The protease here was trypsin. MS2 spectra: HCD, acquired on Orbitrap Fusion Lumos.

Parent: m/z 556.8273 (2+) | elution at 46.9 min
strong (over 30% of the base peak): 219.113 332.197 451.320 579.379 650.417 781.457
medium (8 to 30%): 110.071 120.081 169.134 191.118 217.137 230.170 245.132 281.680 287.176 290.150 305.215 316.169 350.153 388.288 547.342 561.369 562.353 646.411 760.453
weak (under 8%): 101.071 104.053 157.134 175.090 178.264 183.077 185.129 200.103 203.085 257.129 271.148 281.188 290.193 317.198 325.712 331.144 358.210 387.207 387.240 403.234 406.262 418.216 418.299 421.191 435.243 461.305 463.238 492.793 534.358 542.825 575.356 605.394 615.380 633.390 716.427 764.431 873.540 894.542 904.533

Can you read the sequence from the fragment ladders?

Neutral precursor mass: 1111.640 Da, from m/z 556.8273 at charge 2+.

With water plus a proton (19.018) as the starting point, the y ladder from the C-terminus reads:
y1 451.320: +432.302 = K(+304.21)
y2 579.379: +128.059 = Q
y3 650.417: +71.038 = A
y4 781.457: +131.040 = M
y5 894.542: +113.085 = L/I
From the final y ion to the whole peptide (MH+): 218.11 = a gap that may be A + F (this step gives no order)

b-ion ladder, read starting at the N-terminus, from a single proton (1.007):
b2 219.113: +218.106 = a gap that may be A + F (this step gives no order)
b3 332.197: +113.084 = L/I
b4 463.238: +131.041 = M
From: last b ion; to: whole peptide (MH+ - H2O); difference: 631.40 = residues not identified by this step

What the steps support is {218.106}LMAQK[TMTpro]; they leave the rest open. Any L could be I.

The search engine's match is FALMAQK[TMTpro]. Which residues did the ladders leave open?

218.106: FA, 218.106 by calculation
Whole peptide: calculated 1111.638 Da, measured 1111.640.

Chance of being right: 98%
Interpreted peaks:
y1 451.320
y2 579.379
y3 650.417
y4 781.457
y5 894.542
b2 219.113
b3 332.197
b4 463.238
y2-H2O 561.369
y2-NH3 562.353
y3-NH3 633.390
y4-NH3 764.431
a2 191.118
a4 435.243
internal AL-CO 157.134
internal MA-CO 175.090
internal AL 185.129
internal AQ 200.103
internal MA 203.085
internal LM-CO 217.137
internal LM 245.132
internal ALM 316.169
internal MAQ 331.144
internal ALMA 387.207
imm. Q 101.071
imm. M 104.053
imm. F 120.081
whole tag 305.215